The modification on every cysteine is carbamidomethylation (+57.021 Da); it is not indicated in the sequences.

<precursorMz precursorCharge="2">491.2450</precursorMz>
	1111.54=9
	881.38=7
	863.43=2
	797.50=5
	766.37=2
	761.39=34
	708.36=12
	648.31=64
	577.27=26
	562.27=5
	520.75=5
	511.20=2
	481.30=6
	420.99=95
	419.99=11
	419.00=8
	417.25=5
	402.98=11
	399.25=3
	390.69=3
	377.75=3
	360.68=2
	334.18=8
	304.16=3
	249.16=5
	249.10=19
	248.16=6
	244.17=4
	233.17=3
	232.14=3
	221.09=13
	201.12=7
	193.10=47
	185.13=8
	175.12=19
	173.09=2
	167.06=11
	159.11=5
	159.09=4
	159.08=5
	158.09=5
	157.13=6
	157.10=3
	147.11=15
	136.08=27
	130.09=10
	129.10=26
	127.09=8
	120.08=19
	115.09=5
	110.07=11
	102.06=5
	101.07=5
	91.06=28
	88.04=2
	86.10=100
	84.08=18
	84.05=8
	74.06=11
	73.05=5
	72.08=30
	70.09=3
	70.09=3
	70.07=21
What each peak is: 175.12 [y1]; 304.16 [y2]; 417.25 [y3]; 577.27 [y4]; 648.31 [y5]; 761.39 [y6]; 221.09 [b2]; 334.18 [b3]; 158.09 [y1-NH3]; 193.10 [a2]; 157.13 [internal LA-CO]; 185.13 [internal LA]; 84.05 [imm(E-H2O)]; 86.10 [imm(L/I)]; 102.06 [imm(E)]; 136.08 [imm(Y)]
Proposed sequence: GYLACLER
Certainty: firm
PTMs: only the fixed ones | Elemental formula: C42H68N12O13S | Monoisotopic mass: 980.4750 Da | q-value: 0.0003 | Protein's organism: Pseudomonas aeruginosa | Neutral mass: 980.475 Da | Order taken from the database: G1-Y2

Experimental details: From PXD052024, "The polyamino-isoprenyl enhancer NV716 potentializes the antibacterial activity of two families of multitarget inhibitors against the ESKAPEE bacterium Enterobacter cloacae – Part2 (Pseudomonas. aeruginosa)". Sample species: Pseudomonas aeruginosa BWHPSA046. Sample conditions: strain: PAO1; material: total cell lysate; extract: streptavidin enrichment of desthiobiotin-clicked proteins. The digestion used trypsin. The instrument was Q Exactive Plus. Peaks come from MaxQuant's processed lists, in which most multiply charged fragments are given as 1+.